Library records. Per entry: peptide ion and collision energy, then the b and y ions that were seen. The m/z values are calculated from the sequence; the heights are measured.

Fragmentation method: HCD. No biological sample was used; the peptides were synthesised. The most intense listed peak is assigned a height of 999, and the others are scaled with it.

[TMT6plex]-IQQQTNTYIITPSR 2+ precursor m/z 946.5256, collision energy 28
175.119 266 y1
343.254 999 b1
359.204 533 y3
460.251 546 y4
471.313 573 b2
573.336 306 y5
599.371 360 b3
686.420 146 y6
727.430 186 b4
828.478 146 b5
1043.568 160 b7
1064.573 120 y9
1165.621 213 y10
1206.632 186 b8
1293.680 346 y11
1319.716 266 b9
1421.738 466 y12
1432.800 280 b10
1533.847 320 b11
1549.797 639 y13

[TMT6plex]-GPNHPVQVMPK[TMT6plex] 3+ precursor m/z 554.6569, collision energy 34
237.168 70 y2^2
287.192 20 b1
302.688 20 y3^2
318.177 430 b4^2
366.703 120 b5^2
376.276 130 y1
416.237 350 b6^2
473.328 999 y2
480.267 549 b7^2
498.287 230 b3
514.312 50 y7^2
529.801 260 b8^2
595.321 40 b9^2
604.369 240 y3
635.346 430 b4
703.437 120 y4
831.496 130 y5
930.564 20 y6
1027.617 20 y7

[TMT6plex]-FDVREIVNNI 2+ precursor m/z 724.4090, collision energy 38
132.102 40 y1
246.145 110 y2
360.188 40 y3
377.239 130 b1
438.742 190 b5^2
459.256 20 y4
492.266 999 b2
495.285 150 b6^2
544.819 100 b7^2
591.334 130 b3
601.840 300 b8^2
658.862 260 b9^2
747.435 20 b4
857.484 30 y7
876.478 30 b5
956.552 689 y8
989.562 50 b6
1071.579 140 y9
1088.630 40 b7
1202.673 50 b8

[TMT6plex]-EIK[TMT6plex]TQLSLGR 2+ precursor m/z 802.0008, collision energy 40
175.119 999 y1
232.140 160 y2
345.224 190 y3
359.213 929 b1
432.257 210 y4
472.297 280 b2
529.834 719 b5^2
545.341 230 y5
566.356 80 y8^2
586.376 430 b6^2
622.898 340 y9^2
629.892 699 b7^2
673.399 260 y6
686.434 200 b8^2
714.945 220 b9^2
774.447 380 y7
829.555 220 b3
930.602 90 b4
1058.661 230 b5
1131.705 320 y8
1171.745 190 b6
1244.789 380 y9
1258.777 140 b7
1428.883 539 b9

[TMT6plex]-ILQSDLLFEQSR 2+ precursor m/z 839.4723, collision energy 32
175.119 250 y1
262.151 80 y2
343.254 999 b1
390.210 380 y3
456.338 519 b2
519.252 90 y4
584.397 350 b3
666.321 150 y5
671.429 100 b4
779.405 130 y6
786.456 919 b5
892.489 879 y7
899.540 430 b6
1007.516 120 y8
1012.624 470 b7
1094.548 380 y9
1159.692 190 b8
1222.606 390 y10
1288.735 220 b9
1335.690 799 y11
1416.794 50 b10
1503.826 70 b11